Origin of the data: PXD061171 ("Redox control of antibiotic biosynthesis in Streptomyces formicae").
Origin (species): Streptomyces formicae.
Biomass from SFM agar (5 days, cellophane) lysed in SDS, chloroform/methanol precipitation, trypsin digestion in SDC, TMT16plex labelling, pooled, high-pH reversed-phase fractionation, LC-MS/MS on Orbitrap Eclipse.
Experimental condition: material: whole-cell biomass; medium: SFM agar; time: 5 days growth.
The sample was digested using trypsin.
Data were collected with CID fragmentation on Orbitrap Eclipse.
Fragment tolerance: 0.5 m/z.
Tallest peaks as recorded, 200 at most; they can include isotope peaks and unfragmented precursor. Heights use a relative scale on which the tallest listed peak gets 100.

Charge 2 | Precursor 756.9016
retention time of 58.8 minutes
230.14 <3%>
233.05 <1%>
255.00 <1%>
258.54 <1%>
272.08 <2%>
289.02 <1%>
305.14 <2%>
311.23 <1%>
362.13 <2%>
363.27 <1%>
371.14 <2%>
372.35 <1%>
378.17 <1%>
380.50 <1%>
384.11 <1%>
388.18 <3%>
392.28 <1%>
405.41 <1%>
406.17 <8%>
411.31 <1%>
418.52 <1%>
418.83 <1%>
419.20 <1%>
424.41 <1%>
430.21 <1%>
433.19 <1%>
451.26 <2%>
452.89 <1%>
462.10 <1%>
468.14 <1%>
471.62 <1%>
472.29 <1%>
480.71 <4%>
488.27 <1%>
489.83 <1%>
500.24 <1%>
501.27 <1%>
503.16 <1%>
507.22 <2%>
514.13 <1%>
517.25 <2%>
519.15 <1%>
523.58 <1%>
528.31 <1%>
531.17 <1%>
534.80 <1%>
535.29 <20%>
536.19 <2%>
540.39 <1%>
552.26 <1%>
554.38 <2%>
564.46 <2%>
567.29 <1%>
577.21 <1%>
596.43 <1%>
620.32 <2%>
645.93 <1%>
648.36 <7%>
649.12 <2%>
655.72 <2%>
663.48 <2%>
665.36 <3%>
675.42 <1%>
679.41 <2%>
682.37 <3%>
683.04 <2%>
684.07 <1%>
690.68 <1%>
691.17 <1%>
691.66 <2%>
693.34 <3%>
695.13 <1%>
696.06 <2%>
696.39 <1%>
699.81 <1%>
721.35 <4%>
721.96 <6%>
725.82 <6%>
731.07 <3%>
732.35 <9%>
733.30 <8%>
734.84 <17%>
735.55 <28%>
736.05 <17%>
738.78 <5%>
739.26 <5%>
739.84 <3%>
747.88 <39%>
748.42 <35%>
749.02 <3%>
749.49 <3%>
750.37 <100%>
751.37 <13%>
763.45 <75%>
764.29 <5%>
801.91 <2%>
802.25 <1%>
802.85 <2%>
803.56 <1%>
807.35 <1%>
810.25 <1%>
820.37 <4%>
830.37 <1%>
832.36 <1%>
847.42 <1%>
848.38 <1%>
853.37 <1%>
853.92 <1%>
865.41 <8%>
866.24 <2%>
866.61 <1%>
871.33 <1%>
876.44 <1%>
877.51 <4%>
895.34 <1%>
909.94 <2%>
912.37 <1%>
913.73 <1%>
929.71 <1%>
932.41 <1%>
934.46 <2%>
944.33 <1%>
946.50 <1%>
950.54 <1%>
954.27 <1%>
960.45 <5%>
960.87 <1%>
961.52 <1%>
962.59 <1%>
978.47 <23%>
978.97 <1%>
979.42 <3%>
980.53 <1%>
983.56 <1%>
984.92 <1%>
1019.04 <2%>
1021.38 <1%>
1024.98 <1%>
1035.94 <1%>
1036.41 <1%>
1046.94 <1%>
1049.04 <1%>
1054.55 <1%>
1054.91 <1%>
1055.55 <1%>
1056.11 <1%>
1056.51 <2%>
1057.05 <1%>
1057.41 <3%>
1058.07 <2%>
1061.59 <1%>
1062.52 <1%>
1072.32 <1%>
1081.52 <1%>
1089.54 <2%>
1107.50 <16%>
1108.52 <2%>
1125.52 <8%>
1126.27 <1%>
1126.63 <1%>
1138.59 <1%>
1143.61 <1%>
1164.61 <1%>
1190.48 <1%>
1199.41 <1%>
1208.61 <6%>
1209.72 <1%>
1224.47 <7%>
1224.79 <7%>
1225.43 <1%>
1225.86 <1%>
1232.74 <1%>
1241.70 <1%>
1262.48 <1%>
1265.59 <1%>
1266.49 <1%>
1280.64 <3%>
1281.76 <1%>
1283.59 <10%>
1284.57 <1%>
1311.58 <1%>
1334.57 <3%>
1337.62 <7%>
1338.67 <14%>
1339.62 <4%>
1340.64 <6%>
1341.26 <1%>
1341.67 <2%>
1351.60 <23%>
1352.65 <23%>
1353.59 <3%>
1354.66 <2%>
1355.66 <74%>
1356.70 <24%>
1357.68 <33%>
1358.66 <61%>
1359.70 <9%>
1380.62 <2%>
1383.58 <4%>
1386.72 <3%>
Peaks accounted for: 388.18 y3, 693.34 y6, 750.37 y7, 865.41 y8, 1107.50 y10, 406.17 b1, 648.36 b3, 763.45 b4, 820.37 b5, 877.51 b6, 1125.52 b8, 1224.47 b9, 1338.67 b10, 272.08 y2-NH3, 732.35 y7-H2O, 735.55 a4, 535.29 y4 or b2, 978.47 y9 or b7, 747.88 p-H2O++, 751.37 y7 M+1, 764.29 b4 M+1, 866.24 y8 M+1, 1108.52 y10 M+1, 1339.62 b10 M+1
Possible peptides:
1. [+304.2071]-TELDGGTFVNR (99%)
Chemical formula: C59[13C]7H106N16[15N]2O22 | Matched intensity: 41% | Bond coverage: 8 of 10 | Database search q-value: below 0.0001 | Precursor neutral mass: 1511.789 Da | Stretches of unproven order: E2-L3, T7-F8